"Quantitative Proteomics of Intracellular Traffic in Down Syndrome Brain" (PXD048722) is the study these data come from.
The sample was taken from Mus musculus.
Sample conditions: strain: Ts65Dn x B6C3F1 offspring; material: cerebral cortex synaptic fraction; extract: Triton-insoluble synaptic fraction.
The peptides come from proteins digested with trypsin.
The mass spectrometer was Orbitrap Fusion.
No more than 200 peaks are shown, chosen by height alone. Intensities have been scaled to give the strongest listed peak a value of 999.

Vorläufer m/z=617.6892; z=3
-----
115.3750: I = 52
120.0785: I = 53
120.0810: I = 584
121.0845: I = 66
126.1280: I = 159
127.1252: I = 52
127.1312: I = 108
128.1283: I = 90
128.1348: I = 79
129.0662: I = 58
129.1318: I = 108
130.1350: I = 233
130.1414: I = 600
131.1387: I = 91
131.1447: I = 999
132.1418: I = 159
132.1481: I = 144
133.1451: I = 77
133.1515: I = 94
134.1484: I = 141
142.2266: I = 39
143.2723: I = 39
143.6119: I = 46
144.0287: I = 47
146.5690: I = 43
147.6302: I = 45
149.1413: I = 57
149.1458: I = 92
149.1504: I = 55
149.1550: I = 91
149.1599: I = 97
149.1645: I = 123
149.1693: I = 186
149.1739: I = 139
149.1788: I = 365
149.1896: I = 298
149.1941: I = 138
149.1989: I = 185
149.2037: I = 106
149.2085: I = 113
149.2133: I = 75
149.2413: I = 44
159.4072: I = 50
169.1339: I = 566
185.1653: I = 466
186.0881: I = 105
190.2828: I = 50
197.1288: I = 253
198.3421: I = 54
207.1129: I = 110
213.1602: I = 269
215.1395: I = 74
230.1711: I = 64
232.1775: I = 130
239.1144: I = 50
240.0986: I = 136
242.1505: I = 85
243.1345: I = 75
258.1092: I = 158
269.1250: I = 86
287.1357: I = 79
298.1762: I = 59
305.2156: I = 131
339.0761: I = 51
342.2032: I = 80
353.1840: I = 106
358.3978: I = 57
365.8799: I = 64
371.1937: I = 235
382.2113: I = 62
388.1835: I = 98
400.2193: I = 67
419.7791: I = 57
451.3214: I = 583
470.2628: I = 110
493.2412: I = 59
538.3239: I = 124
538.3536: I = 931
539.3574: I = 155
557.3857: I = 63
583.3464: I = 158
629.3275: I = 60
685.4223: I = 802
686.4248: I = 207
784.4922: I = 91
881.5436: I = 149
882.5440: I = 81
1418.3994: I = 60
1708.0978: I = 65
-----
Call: VLEQLTGQTPVFSK(tmtpro) (very high)
Error: -0.9 ppm | Cleavages seen: 9 of 13 | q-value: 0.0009 | Precursor neutral mass: 1850.046 Da
Peak labels: imm(F) 120.0810; imm(F) 13C 121.0845; tag reporter 126.1280; tag reporter 127.1252; tag reporter 127.1312; tag reporter 128.1283; tag reporter 128.1348; tag reporter 129.1318; tag reporter 130.1350; tag reporter 130.1414; tag reporter 131.1387; tag reporter 131.1447; tag reporter 132.1418; tag reporter 132.1481; tag reporter 133.1451; tag reporter 133.1515; tag reporter 134.1484; PV-CO internal 169.1339; a2 185.1653; GQ internal 186.0881; PV internal 197.1288; b2 213.1602; LT internal 215.1395; EQ-H2O internal 240.0986; QL internal 242.1505; LE internal 243.1345; EQ internal 258.1092; TGQ-H2O internal 269.1250; TGQ internal 287.1357; TPV internal 298.1762; whole tag 305.2156; b3 342.2032; LEQ-H2O internal 353.1840; LEQ internal 371.1937; TGQT internal 388.1835; QLTG internal 400.2193; y1 451.3214; b4 470.2628; y2 538.3536; y2 13C 539.3574; b5 583.3464; y3 685.4223; y3 13C 686.4248; y4 784.4922; y5 881.5436; y5 13C 882.5440